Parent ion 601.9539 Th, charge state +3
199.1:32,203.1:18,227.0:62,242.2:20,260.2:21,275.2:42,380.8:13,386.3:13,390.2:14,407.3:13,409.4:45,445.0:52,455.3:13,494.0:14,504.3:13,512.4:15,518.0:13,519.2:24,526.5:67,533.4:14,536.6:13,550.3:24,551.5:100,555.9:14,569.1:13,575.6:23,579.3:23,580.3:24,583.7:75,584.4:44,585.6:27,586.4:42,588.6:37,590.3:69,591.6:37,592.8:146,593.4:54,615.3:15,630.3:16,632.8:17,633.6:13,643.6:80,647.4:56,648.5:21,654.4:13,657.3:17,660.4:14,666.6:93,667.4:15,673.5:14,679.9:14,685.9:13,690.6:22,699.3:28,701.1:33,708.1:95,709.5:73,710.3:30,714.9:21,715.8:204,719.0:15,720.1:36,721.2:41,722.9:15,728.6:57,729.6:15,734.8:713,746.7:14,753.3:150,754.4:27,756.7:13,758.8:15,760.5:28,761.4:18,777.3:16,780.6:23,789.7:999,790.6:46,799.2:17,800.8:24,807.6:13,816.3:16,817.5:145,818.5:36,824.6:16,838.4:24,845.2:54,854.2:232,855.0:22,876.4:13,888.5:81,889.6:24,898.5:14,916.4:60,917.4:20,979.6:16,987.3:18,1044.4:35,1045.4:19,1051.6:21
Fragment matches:
| m/z | ion |
|---|---|
| 275.2 | y2 |
| 647.4 | y5 |
| 760.5 | y6 |
| 817.5 | y7 |
| 409.4 | y7^2+ |
| 888.5 | y8 |
| 445.0 | y8^2+ |
| 1051.6 | y9 |
| 643.6 | y11^2+ |
| 708.1 | y12^2+ |
| 789.7 | y13^2+ |
| 854.2 | y14^2+ |
| 227.0 | b2 |
| 519.2 | b4 |
| 590.3 | b5 |
| 753.3 | b6 |
| 916.4 | b7 |
| 1044.4 | b9 |
| 579.3 | b10^2+ |
| 199.1 | a2 |
| 648.5 | y5 isotope |
| 754.4 | b6 isotope |
| 818.5 | y7 isotope |
| 889.6 | y8 isotope |
| 917.4 | b7 isotope |
| 1045.4 | b9 isotope |
Leading candidate: PEYEAYYAGLNEEKK
Posterior probability: 99%
Molecular formula: C82H118N18O28
Calculated mass: 1802.8363 Da
Mass error: +2.0 ppm
Matched intensity: 46%
Backbone bonds with an ion: 11 of 14
Observed mass: 1802.840 Da
Termini: one end was not made by the enzyme

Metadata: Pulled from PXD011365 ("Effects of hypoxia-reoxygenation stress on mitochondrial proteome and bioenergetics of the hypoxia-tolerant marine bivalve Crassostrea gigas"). Sample organism: Magallana gigas. Recorded for this sample: material: gill mitochondria. The enzyme used for digestion was trypsin. Note that fragmentation was by CID. Fragment tolerance: 0.5 m/z.